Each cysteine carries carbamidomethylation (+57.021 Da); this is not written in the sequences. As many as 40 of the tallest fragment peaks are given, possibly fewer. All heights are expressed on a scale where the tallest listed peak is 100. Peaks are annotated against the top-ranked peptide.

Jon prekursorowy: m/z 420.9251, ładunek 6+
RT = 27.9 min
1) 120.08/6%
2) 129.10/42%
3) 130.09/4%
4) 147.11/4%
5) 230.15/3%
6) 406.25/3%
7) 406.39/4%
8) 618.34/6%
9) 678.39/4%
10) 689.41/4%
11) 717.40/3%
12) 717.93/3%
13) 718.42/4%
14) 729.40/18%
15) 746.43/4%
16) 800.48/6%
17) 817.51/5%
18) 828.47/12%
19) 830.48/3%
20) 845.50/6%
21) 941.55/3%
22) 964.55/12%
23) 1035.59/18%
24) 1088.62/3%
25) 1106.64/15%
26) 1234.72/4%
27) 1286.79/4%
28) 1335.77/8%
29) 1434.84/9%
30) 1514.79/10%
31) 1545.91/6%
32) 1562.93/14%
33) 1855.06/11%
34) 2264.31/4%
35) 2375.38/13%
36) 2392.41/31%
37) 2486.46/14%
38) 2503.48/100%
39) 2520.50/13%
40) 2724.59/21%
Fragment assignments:
  147.11 y1
  678.39 y5
  964.55 y8
  1035.59 y9
  1106.64 y10
  1234.72 y11
  1335.77 y12
  1434.84 y13
  717.93 y13²⁺
  1562.93 y14
  2392.41 y21
  230.15 b2
  746.43 b6
  845.50 b7
  1286.79 b11
  129.10 y1-H2O
  130.09 y1-NH3
  1088.62 y10-H2O
  1545.91 y14-NH3
  2375.38 y21-NH3
  729.40 b6-NH3
  828.47 b7-NH3
  941.55 b8-NH3
  817.51 a7
  2520.50 precursor
  120.08 immonium F
Hits: {"KTVRFNVLKVTKAAGTKKQFQK": "99%"}
PTMs: none
Formula: C115H198N34O29
Intensity explained: 58%
Cleavages seen: 13 of 21
Precursor neutral mass: 2519.507 Da
Order taken from the database: V3-N6, G15-K17, K18-Q21

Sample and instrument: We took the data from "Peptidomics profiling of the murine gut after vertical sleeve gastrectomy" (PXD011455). This one is from Mus musculus. Conditions of this sample: extract: 80% acetonitrile supernatant, HLB solid phase extraction, reduced and alkylated peptides. The peptides under study were measured in the absence of a protease digestion step. Acquisition instrument: Q Exactive.